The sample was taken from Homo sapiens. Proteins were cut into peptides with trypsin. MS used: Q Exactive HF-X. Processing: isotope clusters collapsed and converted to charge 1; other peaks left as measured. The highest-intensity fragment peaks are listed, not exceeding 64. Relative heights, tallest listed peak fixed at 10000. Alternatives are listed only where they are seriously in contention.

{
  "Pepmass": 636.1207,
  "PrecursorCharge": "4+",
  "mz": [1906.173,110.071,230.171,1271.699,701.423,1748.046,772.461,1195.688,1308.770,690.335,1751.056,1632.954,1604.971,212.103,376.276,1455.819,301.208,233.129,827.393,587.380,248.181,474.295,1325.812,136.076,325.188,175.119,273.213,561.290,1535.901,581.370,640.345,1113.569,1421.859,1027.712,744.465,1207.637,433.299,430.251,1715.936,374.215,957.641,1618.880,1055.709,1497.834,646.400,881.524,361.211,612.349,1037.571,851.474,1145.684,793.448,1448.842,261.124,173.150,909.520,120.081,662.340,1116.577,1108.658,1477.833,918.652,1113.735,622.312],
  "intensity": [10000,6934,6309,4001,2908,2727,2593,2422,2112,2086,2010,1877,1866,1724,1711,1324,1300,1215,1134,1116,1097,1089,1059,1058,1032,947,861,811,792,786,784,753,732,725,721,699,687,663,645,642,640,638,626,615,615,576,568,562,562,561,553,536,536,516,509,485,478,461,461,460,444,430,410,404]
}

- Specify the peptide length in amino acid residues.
  Residues: 16.

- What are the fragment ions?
  376.28 (y1 +K[+229.1629]) | 1108.66 (y5) | 1195.69 (y6 +S) | 1308.77 (y7 +L) | 1421.86 (y8 +L) | 1535.90 (y9 +N) | 1632.95 (y10 +P) | 361.21 (b1 +[+229.1629]-M) | 474.30 (b2 +L) | 587.38 (b3 +L) | 701.42 (b4 +N) | 772.46 (b5 +A) | 909.52 (b6 +H) | 744.47 (a5) | 881.52 (a6) | 325.19 (PNL internal) | 110.07 (H immonium) | 230.17 (intact tag)

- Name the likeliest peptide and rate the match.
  {"[+229.1629]-MLLNAHPNLLSC[+57.0215]NTK[+229.1629]K[+229.1629]": 0.99}